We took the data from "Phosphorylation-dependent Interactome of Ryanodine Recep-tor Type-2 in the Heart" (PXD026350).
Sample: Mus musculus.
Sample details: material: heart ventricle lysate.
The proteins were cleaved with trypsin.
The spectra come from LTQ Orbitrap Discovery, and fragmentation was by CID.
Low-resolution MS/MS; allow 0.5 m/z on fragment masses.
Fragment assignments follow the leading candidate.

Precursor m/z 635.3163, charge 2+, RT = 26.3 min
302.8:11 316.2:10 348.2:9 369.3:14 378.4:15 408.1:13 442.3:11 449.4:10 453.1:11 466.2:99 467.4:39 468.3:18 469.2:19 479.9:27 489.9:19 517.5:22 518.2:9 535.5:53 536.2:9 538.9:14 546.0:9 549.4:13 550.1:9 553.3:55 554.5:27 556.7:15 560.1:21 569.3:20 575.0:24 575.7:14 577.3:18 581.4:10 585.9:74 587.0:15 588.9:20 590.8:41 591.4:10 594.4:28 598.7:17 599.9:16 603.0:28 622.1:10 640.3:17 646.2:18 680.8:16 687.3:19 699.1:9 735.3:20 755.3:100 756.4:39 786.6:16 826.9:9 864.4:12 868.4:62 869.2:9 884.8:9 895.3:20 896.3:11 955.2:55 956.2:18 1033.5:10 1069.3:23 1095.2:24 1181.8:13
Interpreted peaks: 466.2 [y3 +PH[+57.0215]R], 553.3 [y4 +S], 640.3 [y5 +S], 755.3 [y6 +D], 378.4 [y6++], 868.4 [y7 +L], 955.2 [y8 +S], 1069.3 [y9 +N], 535.5 [y9++], 585.9 [y10++ +T], 369.3 [y2 or y6-H2O++], 467.4 [y3 13C], 554.5 [y4 13C], 756.4 [y6 13C], 956.2 [y8 13C]
Call: VTNSLDSSPH[+57.0215]R (prob. 0.75)
Measured neutral mass: 1268.618 Da